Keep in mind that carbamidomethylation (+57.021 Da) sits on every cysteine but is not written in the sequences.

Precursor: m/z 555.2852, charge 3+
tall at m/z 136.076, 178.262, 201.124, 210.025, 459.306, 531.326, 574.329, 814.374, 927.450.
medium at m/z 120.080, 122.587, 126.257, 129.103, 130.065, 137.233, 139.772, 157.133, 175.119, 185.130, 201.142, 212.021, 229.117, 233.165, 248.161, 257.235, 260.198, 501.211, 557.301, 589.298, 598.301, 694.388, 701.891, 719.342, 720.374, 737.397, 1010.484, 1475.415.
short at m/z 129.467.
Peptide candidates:
* ALEHFTDLYDIK(carb)R	fairly confident, 90%
Mods: carbamylation on K12
Molecular formula: C75H114N20O23
Error: -1.7 ppm
Explained intensity: 57%
Order not shown by the fragments: A1-L2, E3-F5, T6-D7, I11-K12
Peak labels: {"immonium F": 120.080, "immonium Y": 136.076, "a2": 157.133, "y1": 175.119, "b2": 185.130, "internal DL-CO": 201.124, "internal DL": 229.117, "y3": 459.306, "internal HFTD": 501.211, "y4-NH3": 557.301, "y4": 574.329, "b5": 598.301, "y5-NH3": 720.374, "y5": 737.397, "b7": 814.374, "b8": 927.450}

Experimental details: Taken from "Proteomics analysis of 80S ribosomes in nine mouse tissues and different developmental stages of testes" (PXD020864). Biological source: Mus musculus. Sample details: material: brain; time: adult; extract: 80S ribosome (monosome) proteins. The proteins underwent trypsin digestion. Data were collected with HCD fragmentation on Orbitrap Fusion Lumos.